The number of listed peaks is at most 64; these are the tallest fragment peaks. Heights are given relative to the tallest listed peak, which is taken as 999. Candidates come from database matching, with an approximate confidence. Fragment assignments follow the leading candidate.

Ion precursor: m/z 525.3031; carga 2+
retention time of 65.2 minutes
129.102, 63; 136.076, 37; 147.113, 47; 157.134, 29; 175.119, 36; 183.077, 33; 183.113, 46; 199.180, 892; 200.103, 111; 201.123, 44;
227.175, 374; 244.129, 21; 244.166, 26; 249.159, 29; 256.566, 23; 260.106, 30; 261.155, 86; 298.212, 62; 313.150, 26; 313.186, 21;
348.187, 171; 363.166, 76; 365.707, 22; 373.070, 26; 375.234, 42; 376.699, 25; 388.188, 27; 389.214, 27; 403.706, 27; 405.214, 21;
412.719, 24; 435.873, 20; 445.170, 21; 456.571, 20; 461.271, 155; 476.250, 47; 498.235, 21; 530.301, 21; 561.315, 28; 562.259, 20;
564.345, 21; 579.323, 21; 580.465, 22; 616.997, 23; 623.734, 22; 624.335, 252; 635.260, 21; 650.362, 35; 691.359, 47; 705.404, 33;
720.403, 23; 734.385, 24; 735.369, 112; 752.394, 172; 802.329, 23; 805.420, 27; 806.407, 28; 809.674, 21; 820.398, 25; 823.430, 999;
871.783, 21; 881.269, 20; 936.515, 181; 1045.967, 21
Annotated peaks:
823.430 y7
199.180 a2
227.175 b2
624.335 y5
936.515 y8
752.394 y6
348.187 y3
461.271 y4
735.369 y6-NH3
200.103 internal AQ
261.155 y2
363.166 internal AQY
129.102 y1-H2O
298.212 b3
476.250 internal LAQY
147.113 y1
183.113 internal LS-H2O
201.123 internal LS
136.076 Imm-Y
806.407 y7-NH3
403.706 y7-NH3^2+
805.420 y7-H2O
376.699 y6^2+
734.385 y6-H2O
405.214 internal QYL
244.129 y2-NH3
313.186 internal LAQ
Putative peptide: LLAQYLSNK, 99%
Modifications: none | Monoisotopic mass: 1048.5917 Da | Mass error: -0.0 ppm | Matched intensity: 81% | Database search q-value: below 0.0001 | Protein's organism: Chlamydomonas reinhardtii | Observed mass: 1048.592 Da

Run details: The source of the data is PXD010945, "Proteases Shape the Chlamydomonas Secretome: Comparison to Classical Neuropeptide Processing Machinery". Origin (species): Chlamydomonas reinhardtii. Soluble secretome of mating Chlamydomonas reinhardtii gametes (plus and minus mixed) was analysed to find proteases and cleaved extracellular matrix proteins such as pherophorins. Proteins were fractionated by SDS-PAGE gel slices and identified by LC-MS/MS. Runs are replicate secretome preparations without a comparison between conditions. Experimental condition: material: soluble secretome of mating gametes; extract: SDS-PAGE gel slice, tryptic digest. Proteins were proteolysed with trypsin. MS instrument: Orbitrap Fusion.